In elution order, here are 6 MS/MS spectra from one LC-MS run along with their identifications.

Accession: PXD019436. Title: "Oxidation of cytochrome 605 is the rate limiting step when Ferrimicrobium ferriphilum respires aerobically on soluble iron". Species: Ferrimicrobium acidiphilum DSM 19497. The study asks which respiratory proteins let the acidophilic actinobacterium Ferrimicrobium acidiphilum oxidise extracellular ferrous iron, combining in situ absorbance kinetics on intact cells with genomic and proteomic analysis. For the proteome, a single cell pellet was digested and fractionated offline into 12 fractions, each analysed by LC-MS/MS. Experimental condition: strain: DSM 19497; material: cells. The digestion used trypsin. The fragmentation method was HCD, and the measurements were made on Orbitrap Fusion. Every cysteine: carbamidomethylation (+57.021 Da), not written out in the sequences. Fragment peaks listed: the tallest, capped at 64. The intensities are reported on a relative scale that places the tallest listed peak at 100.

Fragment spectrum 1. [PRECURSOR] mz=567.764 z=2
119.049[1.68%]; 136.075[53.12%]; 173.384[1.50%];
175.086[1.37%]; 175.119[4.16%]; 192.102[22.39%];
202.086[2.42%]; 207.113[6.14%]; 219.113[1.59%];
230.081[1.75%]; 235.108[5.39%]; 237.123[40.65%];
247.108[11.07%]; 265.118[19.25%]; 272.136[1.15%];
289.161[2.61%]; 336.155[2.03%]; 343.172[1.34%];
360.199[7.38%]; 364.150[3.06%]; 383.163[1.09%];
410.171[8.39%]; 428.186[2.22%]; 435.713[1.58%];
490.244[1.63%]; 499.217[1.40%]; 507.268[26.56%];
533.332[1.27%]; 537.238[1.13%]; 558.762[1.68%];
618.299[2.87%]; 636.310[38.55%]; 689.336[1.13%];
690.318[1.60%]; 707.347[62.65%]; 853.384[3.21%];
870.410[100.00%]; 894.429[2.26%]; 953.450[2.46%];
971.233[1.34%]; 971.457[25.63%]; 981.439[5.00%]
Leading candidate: YTYAEFANR
Estimated probability: 99%
Other candidates: none in contention
Chemical formula: C52H71N13O16
Cleavages seen: 8 of 8
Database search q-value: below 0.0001
Order taken from the database: none
Fragment ions: 136.075: immonium Y | 175.119: y1+ | 207.113: int(YA-CO) | 219.113: int(FA) | 235.108: int(YA) | 237.123: a2+ | 247.108: b2-H2O+ | 265.118: b2+ | 272.136: y2-NH3+ | 289.161: y2+ | 336.155: int(TYA) | 343.172: y3-NH3+ | 360.199: y3+ | 364.150: int(YAE) | 410.171: b3-H2O+ | 428.186: b3+ | 435.713: y7++ | 490.244: y4-NH3+ | 499.217: b4+ | 507.268: y4+ | 558.762: prec-H2O++ | 618.299: y5-H2O+ | 636.310: y5+ | 689.336: y6-H2O+ | 690.318: y6-NH3+ | 707.347: y6+ | 853.384: y7-NH3+ | 870.410: y7+ | 953.450: y8-H2O+ | 971.457: y8+

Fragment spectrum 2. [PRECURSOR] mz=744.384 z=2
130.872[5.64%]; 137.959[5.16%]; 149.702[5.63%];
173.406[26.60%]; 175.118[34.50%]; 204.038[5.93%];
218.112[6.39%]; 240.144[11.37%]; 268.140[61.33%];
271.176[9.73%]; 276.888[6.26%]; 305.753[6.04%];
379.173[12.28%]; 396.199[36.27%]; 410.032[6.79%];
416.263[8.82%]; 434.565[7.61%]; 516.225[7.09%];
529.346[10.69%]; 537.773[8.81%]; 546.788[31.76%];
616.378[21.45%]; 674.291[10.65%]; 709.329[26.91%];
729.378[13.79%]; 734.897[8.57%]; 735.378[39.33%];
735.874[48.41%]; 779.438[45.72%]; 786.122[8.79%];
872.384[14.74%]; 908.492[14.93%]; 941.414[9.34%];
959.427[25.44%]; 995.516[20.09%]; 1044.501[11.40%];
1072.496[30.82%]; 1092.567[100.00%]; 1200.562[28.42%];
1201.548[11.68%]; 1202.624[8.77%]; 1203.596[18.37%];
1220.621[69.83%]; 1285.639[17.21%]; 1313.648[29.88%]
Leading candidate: (-17.03)-QRQPSEYSIQLR
Estimated probability: 99%
Other candidates: none in contention
Chemical formula: C64H102N20O21
Cleavages seen: 10 of 11
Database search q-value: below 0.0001
Order taken from the database: Q1-R2
Fragment ions: 175.118: y1+ | 240.144: a2+ | 268.140: b2+ | 271.176: y2-NH3+ | 379.173: b3-NH3+ | 396.199: b3+ | 416.263: y3+ | 529.346: y4+ | 546.788: y9++ | 616.378: y5+ | 709.329: b6+ | 735.378: prec-H2O++ | 735.874: prec-NH3++ | 779.438: y6+ | 872.384: b7+ | 908.492: y7+ | 941.414: b8-H2O+ | 959.427: b8+ | 995.516: y8+ | 1072.496: b9+ | 1092.567: y9+ | 1200.562: b10+ | 1202.624: y10-H2O+ | 1203.596: y10-NH3+ | 1220.621: y10+ | 1313.648: b11+

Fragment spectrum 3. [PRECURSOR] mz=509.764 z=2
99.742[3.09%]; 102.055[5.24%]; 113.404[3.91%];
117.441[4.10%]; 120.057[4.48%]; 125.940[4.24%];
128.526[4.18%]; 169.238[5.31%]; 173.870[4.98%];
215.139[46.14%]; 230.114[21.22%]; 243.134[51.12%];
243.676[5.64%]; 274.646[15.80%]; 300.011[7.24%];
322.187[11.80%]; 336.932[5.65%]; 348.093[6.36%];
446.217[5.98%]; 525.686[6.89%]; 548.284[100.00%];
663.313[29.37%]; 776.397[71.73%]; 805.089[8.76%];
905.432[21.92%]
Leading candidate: LEIDPEFR
Estimated probability: 99%
Other candidates: none in contention
Chemical formula: C46H71N11O15
Cleavages seen: 5 of 7
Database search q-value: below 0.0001
Order taken from the database: P5-E6, F7-R8
Fragment ions: 102.055: immonium E | 215.139: a2+ | 243.134: b2+ | 274.646: y4++ | 322.187: y2+ | 548.284: y4+ | 663.313: y5+ | 776.397: y6+ | 905.432: y7+

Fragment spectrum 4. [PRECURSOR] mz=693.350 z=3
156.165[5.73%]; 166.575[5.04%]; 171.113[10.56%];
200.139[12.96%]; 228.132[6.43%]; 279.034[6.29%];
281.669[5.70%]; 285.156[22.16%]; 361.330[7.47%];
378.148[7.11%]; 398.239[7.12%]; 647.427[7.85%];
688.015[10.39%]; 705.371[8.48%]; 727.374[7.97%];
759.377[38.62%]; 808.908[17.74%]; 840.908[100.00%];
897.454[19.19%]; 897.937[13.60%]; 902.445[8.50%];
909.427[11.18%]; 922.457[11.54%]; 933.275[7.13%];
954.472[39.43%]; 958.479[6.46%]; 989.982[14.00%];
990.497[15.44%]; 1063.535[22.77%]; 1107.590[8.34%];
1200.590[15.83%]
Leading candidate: VANLYGM(+15.99)IHSNASDTLTVR
Estimated probability: 90%
Other candidates: none in contention
Chemical formula: C88H144N26O30S
Cleavages seen: 7 of 18
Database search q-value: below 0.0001
Order taken from the database: G6-I8, S10-R19
Fragment ions: 171.113: b2+ | 285.156: b3+ | 398.239: b4+ | 727.374: y14-CH4SO++ | 759.377: y14++ | 808.908: y15-CH4SO++ | 840.908: y15++ | 897.454: y16++ | 954.472: y17++ | 958.479: y9-H2O+ | 989.982: y18++ | 1063.535: y10+ | 1200.590: y11+

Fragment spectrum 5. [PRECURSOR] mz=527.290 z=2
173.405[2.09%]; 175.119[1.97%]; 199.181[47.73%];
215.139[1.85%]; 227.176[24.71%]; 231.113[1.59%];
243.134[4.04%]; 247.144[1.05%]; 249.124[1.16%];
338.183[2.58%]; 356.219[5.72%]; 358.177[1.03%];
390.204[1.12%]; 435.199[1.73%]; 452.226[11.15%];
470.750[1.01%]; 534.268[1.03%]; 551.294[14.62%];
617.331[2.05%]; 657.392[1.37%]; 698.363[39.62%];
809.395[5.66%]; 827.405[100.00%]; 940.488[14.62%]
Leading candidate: LLEFVNYR
Estimated probability: 99%
Other candidates: none in contention
Chemical formula: C50H76N12O13
Cleavages seen: 7 of 7
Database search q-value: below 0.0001
Order taken from the database: none
Fragment ions: 175.119: y1+ | 199.181: a2+ | 215.139: int(LE-CO) | 227.176: b2+ | 243.134: int(LE) | 247.144: int(FV) | 338.183: y2+ | 356.219: b3+ | 390.204: int(LEF) | 435.199: y3-NH3+ | 452.226: y3+ | 470.750: y7++ | 534.268: y4-NH3+ | 551.294: y4+ | 698.363: y5+ | 809.395: y6-H2O+ | 827.405: y6+ | 940.488: y7+

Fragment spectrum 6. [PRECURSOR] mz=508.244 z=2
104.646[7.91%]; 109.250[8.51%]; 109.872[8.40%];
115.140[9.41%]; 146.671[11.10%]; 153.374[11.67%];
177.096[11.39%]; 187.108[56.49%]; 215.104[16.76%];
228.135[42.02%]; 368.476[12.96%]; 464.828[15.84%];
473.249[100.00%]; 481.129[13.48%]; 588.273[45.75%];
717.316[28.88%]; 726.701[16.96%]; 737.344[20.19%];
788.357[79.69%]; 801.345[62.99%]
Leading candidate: LNAEDPSGGR
Estimated probability: 90%
Other candidates: none in contention
Chemical formula: C40H66N14O17
Cleavages seen: 4 of 9
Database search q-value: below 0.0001
Order taken from the database: L1-N2, P6-R10
Fragment ions: 228.135: b2+ | 473.249: y5+ | 588.273: y6+ | 717.316: y7+ | 788.357: y8+